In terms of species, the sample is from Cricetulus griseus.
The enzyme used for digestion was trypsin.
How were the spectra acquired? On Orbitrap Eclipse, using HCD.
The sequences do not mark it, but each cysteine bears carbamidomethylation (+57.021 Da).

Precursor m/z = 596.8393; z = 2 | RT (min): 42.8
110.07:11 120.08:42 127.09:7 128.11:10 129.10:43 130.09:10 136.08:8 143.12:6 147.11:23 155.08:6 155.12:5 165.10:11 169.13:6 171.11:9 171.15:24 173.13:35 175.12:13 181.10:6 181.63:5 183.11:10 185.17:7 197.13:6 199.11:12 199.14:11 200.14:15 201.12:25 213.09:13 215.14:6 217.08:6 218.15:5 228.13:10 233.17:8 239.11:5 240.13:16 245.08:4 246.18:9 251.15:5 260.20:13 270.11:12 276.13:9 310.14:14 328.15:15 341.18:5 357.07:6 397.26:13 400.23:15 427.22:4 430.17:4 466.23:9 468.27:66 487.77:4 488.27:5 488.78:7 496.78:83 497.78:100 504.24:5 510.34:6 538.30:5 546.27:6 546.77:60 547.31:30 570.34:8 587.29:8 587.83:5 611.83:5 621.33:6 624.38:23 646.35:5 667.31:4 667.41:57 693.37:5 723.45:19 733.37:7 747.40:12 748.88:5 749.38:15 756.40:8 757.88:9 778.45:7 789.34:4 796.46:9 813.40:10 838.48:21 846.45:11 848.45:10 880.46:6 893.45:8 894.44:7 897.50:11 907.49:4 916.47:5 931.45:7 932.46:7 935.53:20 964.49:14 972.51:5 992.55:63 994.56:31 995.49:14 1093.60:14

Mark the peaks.
147.11 y1; 260.20 y2; 397.26 y3; 510.34 y4; 624.38 y5; 723.45 y6; 838.48 y7; 935.53 y8; 468.27 y8^2; 992.55 y9; 496.78 y9^2; 1093.60 y10; 547.31 y10^2; 201.12 b2; 129.10 y1-H2O; 130.09 y1-NH3; 487.77 y9-H2O^2; 488.27 y9-NH3^2; 538.30 y10-H2O^2; 183.11 b2-H2O; 240.13 b3-H2O; 173.13 a2; 587.83 p-H2O^2; 270.11 int(GPD); 110.07 Imm-H

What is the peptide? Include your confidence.
VTGPDVNLHLK, 0.99
Probably co-isolated: VVPTEPPVQKV, charge 2, m/z 596.85; its peaks: 199.14 b2; 246.18 y2; 667.41 y6; 796.46 y7; 897.50 y8; 994.56 y9